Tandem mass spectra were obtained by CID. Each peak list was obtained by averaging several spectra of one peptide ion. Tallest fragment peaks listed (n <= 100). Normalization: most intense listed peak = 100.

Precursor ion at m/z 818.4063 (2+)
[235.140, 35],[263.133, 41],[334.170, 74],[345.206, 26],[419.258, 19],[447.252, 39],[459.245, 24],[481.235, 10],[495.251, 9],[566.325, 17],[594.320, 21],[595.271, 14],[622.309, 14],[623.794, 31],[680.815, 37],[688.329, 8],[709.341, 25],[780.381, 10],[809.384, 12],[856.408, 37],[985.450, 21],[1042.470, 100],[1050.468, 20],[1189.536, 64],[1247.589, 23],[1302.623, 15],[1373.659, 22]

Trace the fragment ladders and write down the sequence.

The neutral mass of the precursor (m/z 818.4063, 2+) is 1634.798 Da.

From a start of water plus a proton (19.018), the y ions read from the C-terminal end:
y? 345.206: +326.188 = residues not identified by this step
y? 459.245: +114.039 = N
y? 622.309: +163.064 = Y
y? 709.341: +87.032 = S
y? 856.408: +147.067 = F
y? 985.450: +129.042 = E
y? 1042.470: +57.020 = G
y? 1189.536: +147.066 = F
y? 1302.623: +113.087 = L/I
y? 1373.659: +71.036 = A
Difference between MH+ and the last y ion: 262.15 = possibly V + Y

b-ion series, N-terminus onward, starting at 1.007 (a proton):
b2 263.133: +262.126 = possibly V + Y
b3 334.170: +71.037 = A
b4 447.252: +113.082 = L/I
b5 594.320: +147.068 = F
b? 780.381: +186.061 = possibly W, or A + D, or E + G

The steps fix [gap 262.126]ALFGEFSYN[gap 326.188], where a mass stands for residues that they leave open. L is written for L/I.

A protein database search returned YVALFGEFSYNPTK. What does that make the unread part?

YV accounts for the 262.126 gap (calc. 262.132).
PTK accounts for the 326.188 gap (calc. 326.195).
The whole peptide comes to 1634.798 Da, against 1634.798 measured.

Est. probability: 0.99
Ions assigned:
235.14: a2
263.13: b2
334.17: b3
345.21: y3
419.26: a4
447.25: b4
459.25: y4
566.33: a5
594.32: b5
595.27: y10^2
622.31: y5
709.34: y6
780.38: b7
809.38: prec-H2O^2
856.41: y7
985.45: y8
1042.47: y9
1189.54: y10
1302.62: y11
1373.66: y12